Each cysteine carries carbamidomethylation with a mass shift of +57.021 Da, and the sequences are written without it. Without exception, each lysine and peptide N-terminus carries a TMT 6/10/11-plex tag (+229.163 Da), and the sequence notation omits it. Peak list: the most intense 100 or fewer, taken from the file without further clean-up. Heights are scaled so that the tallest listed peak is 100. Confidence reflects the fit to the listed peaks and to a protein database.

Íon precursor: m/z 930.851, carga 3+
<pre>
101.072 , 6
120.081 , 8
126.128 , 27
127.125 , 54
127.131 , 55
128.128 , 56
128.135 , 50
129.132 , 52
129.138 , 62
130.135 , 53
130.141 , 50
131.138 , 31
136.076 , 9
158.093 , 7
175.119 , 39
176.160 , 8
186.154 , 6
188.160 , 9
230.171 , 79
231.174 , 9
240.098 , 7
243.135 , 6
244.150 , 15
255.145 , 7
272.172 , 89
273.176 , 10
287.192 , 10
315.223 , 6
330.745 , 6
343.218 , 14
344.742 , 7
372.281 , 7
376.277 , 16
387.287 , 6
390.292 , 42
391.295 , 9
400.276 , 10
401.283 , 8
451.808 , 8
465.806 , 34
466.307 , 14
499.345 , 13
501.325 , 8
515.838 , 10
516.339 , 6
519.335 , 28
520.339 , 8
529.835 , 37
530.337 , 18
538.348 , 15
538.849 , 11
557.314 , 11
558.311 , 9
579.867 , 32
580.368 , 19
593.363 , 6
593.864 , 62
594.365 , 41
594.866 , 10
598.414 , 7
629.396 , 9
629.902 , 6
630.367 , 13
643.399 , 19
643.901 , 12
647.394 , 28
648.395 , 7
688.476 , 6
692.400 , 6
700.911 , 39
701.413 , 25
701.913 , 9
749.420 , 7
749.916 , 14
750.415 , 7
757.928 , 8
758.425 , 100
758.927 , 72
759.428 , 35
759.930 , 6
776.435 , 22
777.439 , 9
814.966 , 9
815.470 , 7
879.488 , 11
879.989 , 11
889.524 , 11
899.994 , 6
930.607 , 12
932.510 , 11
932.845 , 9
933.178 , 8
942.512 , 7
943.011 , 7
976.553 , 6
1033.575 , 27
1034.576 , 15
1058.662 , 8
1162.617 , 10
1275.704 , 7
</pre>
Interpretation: TKLEQQVDDLEGSLEQE(me)K
Conf.: 0.90
Other possibilities: none in contention
Calculated monoisotopic mass: 2789.5267 Da
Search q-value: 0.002
Neutral mass: 2789.531 Da
Order taken from the database: T1-K2, L3-E4
Ions assigned: y1 (376.28); y2 (519.34); y3 (647.39); y4 (776.44); y5 (889.52); y6 (976.55); y7 (1033.58); y8 (1162.62); y9 (1275.70); b2 (688.48); b2^2+ (344.74); b4^2+ (465.81); b5 (1058.66); b5^2+ (529.84); b6^2+ (593.86); b7^2+ (643.40); b8^2+ (700.91); b9^2+ (758.43); b10^2+ (814.97); b11^2+ (879.49); y2-18 (501.33); y3-17 (630.37); b8-17^2+ (692.40); b9-18^2+ (749.42); b9-17^2+ (749.92); b13-18^2+ (942.51); int(LE) (243.14); immonium Q (101.07); cleaved tag (230.17); reporter ion (126.13); reporter ion (127.13); reporter ion (127.13); reporter ion (128.13); reporter ion (128.14); reporter ion (129.13); reporter ion (129.14); reporter ion (130.14); reporter ion (130.14); reporter ion (131.14); cleaved tag 13C (231.17); b4^2+ 13C (466.31); y2 13C (520.34); b5^2+ 13C (530.34); b6^2+ 13C (594.37); b6^2+ 13C2 (594.87); b7^2+ 13C (643.90); y3 13C (648.40); b8^2+ 13C (701.41); b8^2+ 13C2 (701.91); b9-17^2+ 13C (750.42); b9^2+ 13C (758.93); b9^2+ 13C2 (759.43); b9^2+ 13C3 (759.93); y4 13C (777.44); b10^2+ 13C (815.47); b11^2+ 13C (879.99); b13-18^2+ 13C (943.01); y7 13C (1034.58)

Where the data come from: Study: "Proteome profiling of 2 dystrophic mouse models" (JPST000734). The biological source of the sample is Mus musculus. Conditions of this sample: strain: C57BL/6 background; material: tibialis anterior muscle; health: mixed: healthy and Duchenne muscular dystrophy models; time: 16 weeks of age; multiplexed genotypes: wild type, mdx, mdx52 (3 mice each); fraction: IEF fraction 44. The protein sample was treated with trypsin for digestion. MS2 spectra: HCD, acquired on Q Exactive.